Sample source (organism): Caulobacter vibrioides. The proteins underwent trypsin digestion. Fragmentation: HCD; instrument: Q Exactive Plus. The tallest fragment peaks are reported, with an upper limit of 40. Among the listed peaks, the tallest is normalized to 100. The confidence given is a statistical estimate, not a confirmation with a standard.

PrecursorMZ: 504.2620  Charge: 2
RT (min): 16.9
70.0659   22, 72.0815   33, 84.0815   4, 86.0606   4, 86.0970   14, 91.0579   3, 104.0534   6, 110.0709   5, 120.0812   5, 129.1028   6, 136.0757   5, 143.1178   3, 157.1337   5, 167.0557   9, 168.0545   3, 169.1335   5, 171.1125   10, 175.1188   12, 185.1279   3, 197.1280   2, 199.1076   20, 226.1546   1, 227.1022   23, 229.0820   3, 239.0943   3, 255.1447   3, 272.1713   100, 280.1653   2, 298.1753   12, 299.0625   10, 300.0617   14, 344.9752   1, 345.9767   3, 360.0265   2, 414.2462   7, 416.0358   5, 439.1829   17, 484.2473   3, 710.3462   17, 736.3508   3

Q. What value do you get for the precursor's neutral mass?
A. 1006.509 Da. Working: subtract the proton mass 1.00728 from the m/z, then multiply by 2.

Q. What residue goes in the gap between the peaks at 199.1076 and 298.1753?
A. Difference 99.0677, in line with valine (V) (residue mass 99.0684).

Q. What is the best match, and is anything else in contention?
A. TPVPEPDPR (99%)

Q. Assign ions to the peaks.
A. immonium P 70.0659, immonium V 72.0815, internal PV-CO 169.1335, a2 171.1125, y1 175.1188, internal PV 197.1280, b2 199.1076, internal PE 227.1022, y2-NH3 255.1447, y2 272.1713, b3-H2O 280.1653, b3 298.1753, internal PEPD 439.1829, y4 484.2473, y6 710.3462, b7 736.3508

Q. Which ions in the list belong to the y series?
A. y1, y2, y4 and y6.

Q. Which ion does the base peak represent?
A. At m/z 272.1713 the ion is y2, which denotes the last 2 residues (PR), charge 1+.

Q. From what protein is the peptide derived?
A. Glutathione hydrolase proenzyme (CCNA_00103, A0A0H3C2R7), residues 548 to 556.

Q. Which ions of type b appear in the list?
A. b2, b3 and b7.